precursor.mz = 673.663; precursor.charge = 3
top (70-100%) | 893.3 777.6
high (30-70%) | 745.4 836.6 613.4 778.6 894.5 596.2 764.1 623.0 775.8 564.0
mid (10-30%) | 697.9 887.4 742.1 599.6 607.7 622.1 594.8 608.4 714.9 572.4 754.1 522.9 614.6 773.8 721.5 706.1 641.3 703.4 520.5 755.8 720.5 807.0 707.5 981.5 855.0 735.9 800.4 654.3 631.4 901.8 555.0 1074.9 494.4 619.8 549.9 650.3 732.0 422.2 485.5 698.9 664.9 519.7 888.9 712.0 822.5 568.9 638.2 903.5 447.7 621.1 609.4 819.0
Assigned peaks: y(4) at 494.4, y(10)^2 at 564.0, b(9)^2 at 572.4, b(11)^2 or y(16)^3 at 650.3, y(6)-NH3 at 703.4, y(6) at 720.5, y(7) at 777.6, y(14)^2 at 836.6, y(15)^2 or b(7) at 893.3
Proposed sequence: AYLNC[+57.0215]DRYSVGLLDMTK, 0.95
Mods: carbamidomethylation on C5; Molecular formula: C87H139N23O28S2; Share of listed intensity explained: 22%; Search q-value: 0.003; Source protein: Phosphodiesterase (Pde6b, A6KPF9); Position in protein: 266-282; Observed mass: 2017.967 Da; Residues the ladder does not order: A1-L3, N4-R7, Y8-S9, D14-K17

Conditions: The biological material was derived from Rattus norvegicus. Conditions of this sample: strain: Brown Norway; material: retina. Enzyme: trypsin. These spectra were measured on LTQ Orbitrap Velos. The fragment scans are low resolution (about ±0.5 m/z).